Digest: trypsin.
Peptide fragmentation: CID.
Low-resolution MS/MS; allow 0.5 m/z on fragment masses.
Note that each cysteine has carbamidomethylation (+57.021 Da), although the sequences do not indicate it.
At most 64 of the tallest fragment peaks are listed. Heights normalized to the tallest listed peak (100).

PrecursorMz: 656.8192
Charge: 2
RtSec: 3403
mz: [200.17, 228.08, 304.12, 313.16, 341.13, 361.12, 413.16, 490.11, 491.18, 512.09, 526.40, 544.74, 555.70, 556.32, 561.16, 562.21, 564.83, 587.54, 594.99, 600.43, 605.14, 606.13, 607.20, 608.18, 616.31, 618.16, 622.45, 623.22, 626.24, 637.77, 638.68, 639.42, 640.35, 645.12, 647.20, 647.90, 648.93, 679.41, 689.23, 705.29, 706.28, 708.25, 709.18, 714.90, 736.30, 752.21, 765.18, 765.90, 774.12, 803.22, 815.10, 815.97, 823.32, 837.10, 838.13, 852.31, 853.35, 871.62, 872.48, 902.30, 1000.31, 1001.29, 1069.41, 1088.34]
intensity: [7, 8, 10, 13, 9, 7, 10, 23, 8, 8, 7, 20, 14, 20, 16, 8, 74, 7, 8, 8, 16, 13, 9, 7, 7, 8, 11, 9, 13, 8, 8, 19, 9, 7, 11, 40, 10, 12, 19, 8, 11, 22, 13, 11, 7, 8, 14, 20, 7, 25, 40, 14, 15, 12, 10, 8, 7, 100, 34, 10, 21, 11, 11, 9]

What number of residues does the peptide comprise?
Residues: 10.

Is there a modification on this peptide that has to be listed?
No, nothing to report.

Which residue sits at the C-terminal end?
Arginine, symbol R.

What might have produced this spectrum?
AIQYEFAWER (prob. 0.99)

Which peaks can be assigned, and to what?
304.12 y2
490.11 y3
561.16 y4
708.25 y5
1000.31 y7
564.83 y8++
313.16 b3
605.14 b5
752.21 b6
823.32 b7
647.90 prec-H2O++
491.18 y3 isotope
709.18 y5 isotope
1001.29 y7 isotope

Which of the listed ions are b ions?
b3, b5, b6 and b7.